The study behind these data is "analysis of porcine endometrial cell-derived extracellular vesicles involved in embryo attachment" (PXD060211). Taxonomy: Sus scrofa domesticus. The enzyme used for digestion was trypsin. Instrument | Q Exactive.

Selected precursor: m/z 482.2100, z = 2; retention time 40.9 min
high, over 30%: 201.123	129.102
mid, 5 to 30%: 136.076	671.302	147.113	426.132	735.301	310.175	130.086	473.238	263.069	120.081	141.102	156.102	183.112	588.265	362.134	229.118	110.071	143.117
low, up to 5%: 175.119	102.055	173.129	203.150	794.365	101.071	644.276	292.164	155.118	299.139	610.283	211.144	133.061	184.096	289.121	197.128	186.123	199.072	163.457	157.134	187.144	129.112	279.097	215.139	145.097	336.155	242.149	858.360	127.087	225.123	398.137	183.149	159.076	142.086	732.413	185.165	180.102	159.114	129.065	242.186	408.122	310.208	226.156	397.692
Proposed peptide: DIM(ox)DYYK 0.99
Modified residues: oxidation on M3 | Molecular formula: C43H62N8O15S | Monoisotopic mass: 962.4055 Da | Error: -0.1 ppm | Explained intensity: 69% | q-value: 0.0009 | Neutral mass: 962.405 Da
Annotation: 129.102 -> y1-H2O+; 130.086 -> y1-NH3+; 136.076 -> imm Y; 147.113 -> y1+; 201.123 -> a2+; 229.118 -> b2+; 263.069 -> internal M(ox)D; 279.097 -> internal DY; 292.164 -> y2-H2O+; 310.175 -> y2+; 426.132 -> internal M(ox)DY; 473.238 -> y3+; 588.265 -> y4+; 671.302 -> y5-CH4SO+; 735.301 -> y5+